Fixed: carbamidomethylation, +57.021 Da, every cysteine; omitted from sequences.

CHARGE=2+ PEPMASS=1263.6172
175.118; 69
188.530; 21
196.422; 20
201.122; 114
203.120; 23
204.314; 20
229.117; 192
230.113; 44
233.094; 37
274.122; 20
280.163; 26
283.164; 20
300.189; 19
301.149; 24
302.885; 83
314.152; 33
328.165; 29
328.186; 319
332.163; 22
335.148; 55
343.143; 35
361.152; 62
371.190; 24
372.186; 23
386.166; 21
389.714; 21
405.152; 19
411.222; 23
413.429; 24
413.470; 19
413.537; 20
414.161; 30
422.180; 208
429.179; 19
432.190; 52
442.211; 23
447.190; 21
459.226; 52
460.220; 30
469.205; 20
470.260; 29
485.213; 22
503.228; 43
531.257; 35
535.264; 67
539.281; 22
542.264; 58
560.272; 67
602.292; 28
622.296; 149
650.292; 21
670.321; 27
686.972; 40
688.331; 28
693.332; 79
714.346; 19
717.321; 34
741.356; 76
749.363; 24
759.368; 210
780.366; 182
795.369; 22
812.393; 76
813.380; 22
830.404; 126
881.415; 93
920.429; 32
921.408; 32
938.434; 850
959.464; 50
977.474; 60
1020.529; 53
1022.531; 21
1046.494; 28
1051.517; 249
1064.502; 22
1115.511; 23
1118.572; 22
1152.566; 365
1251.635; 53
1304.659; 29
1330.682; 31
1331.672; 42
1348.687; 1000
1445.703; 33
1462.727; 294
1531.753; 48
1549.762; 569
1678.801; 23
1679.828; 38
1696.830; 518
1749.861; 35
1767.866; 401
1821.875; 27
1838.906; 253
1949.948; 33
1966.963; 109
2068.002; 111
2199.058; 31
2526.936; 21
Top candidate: DIVMTQAAFSNPVTLGTSASISCR (0.75)
Identified fragments: 175.12 [y1+ +R], 335.15 [y2+ +C], 422.18 [y3+ +S], 535.26 [y4+ +I], 622.30 [y5+ +S], 693.33 [y6+ +A], 780.37 [y7+ +S], 881.42 [y8+ +T], 938.43 [y9+ +G], 1051.52 [y10+ +L], 1152.57 [y11+ +T], 1251.64 [y12+ +V], 1348.69 [y13+ +P], 1462.73 [y14+ +N], 1549.76 [y15+ +S], 1696.83 [y16+ +F], 1767.87 [y17+ +A], 1838.91 [y18+ +A], 1966.96 [y19+ +Q], 2068.00 [y20+ +T], 2199.06 [y21+ +M], 229.12 [b2+ +DI], 328.19 [b3+ +V], 459.23 [b4+ +M], 560.27 [b5+ +T], 688.33 [b6+ +Q], 759.37 [b7+ +A], 830.40 [b8+ +A], 977.47 [b9+ +F], 1064.50 [b10+ +S], 405.15 [y3-NH3+], 920.43 [y9-H2O+], 921.41 [y9-NH3+], 1330.68 [y13-H2O+], 1445.70 [y14-NH3+], 1531.75 [y15-H2O+], 1749.86 [y17-H2O+], 1821.88 [y18-NH3+], 1949.95 [y19-NH3+], 542.26 [b5-H2O+], 670.32 [b6-H2O+], 741.36 [b7-H2O+], 812.39 [b8-H2O+], 813.38 [b8-NH3+], 959.46 [b9-H2O+], 1046.49 [b10-H2O+], 201.12 [a2+], 300.19 [a3+], 230.11 [int(TQ)], 233.09 [int(MT)], 301.15 [int(TQA)], 314.15 [int(VMT-H2O)], 332.16 [int(VMT)], 343.14 [int(MTQ-H2O)], 361.15 [int(MTQ)], 372.19 [int(TQAA)], 432.19 [int(MTQA)], 460.22 [int(VMTQ)]

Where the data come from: Sample source (organism): Mus musculus. Protein digestion was performed with trypsin. The spectra come from Q Exactive, and fragmentation was by HCD.